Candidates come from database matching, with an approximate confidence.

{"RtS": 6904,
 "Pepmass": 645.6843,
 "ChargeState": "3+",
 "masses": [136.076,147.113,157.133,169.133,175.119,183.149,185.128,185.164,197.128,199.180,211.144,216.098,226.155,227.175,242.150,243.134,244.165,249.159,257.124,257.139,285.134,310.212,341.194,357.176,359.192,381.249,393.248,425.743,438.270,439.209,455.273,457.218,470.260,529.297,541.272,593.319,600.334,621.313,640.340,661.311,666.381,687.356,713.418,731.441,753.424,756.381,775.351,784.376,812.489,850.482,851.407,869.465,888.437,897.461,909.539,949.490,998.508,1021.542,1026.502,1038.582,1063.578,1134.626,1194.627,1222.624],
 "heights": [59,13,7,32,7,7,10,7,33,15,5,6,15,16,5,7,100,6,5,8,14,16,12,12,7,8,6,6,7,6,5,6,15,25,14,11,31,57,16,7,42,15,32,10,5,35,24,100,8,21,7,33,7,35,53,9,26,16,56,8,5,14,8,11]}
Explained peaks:
147.113,y1 +K
244.165,y2 +P
359.192,y3 +D
529.297,y5 +GL
600.334,y6 +A
713.418,y7 +I
812.489,y8 +V
909.539,y9 +P
455.273,y9 2+
1038.582,y10 +E
621.313,b5
784.376,b6 +Y
897.461,b7 +I
1026.502,b8 +E
1222.624,b10 +PV
226.155,y2-H2O
593.319,a5
756.381,a6
869.465,a7
998.508,a8
1194.627,a10
157.133,internal IA-CO
169.133,internal PV-CO
185.128,internal IA
197.128,internal PV
242.150,internal IAG
243.134,internal IE
310.212,internal PVI
357.176,internal AGLD
381.249,internal PVIA
438.270,internal PVIAG
136.076,imm(Y)
Candidate: RFGPYYIEPVIAGLDPK (almost certain, 99%)
Calculated mass: 1934.0302 Da; Mass error: +0.5 ppm; Backbone bonds with an ion: 11 of 16; Measured neutral mass: 1934.031 Da
Probable co-eluting peptide: HFATFGNLSTNAAILGNPLVAEHGK [z=4] - b2 285.134, y3 341.194, b4 457.218, y5 541.272, y6 640.340, b6 661.311, y7 753.424, b7 775.351, y8 850.482, b8 888.437, y10 1021.542, y11 1134.626

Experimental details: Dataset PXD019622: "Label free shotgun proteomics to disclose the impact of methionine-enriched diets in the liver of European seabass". Origin (species): Dicentrarchus labrax. Conditions of this sample: material: liver; time: 85 days of feeding. The enzyme used for digestion was trypsin. The spectra were recorded on Q Exactive.